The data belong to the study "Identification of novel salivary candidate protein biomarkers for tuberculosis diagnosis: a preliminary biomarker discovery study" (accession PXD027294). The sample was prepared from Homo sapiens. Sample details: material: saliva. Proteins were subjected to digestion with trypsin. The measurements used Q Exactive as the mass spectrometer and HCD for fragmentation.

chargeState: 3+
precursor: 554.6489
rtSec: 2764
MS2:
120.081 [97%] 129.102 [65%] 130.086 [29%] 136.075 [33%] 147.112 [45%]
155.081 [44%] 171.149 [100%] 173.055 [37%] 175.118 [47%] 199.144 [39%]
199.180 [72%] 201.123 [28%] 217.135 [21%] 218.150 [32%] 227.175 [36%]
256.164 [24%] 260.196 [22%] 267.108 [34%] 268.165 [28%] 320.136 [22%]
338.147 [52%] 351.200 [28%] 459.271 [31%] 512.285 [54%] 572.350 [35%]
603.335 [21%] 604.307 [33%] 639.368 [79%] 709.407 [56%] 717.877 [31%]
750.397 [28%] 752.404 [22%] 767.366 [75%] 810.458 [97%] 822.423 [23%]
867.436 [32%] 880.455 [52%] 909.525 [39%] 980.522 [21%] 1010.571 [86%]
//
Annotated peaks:
* 175.118 = y1
* 459.271 = y4
* 572.350 = y5
* 709.407 = y6
* 810.458 = y7
* 909.525 = y8
* 1010.571 = y9
* 639.368 = y12^2
* 199.144 = b2
* 256.164 = b3
* 171.149 = a2
* 268.165 = internal PGI
Best hit: VVGEPGITVTHLAVNR
Chance of being right: 99%
Mods: none
Elemental formula: C73H124N22O22
Cleavages seen: 10 of 15
From protein: Transketolase (TKT, P29401)
Protein positions: 576-591
Measured neutral mass: 1660.925 Da
Peptide ends: one end was not made by the enzyme
Stretches of unproven order: P5-I7, A13-N15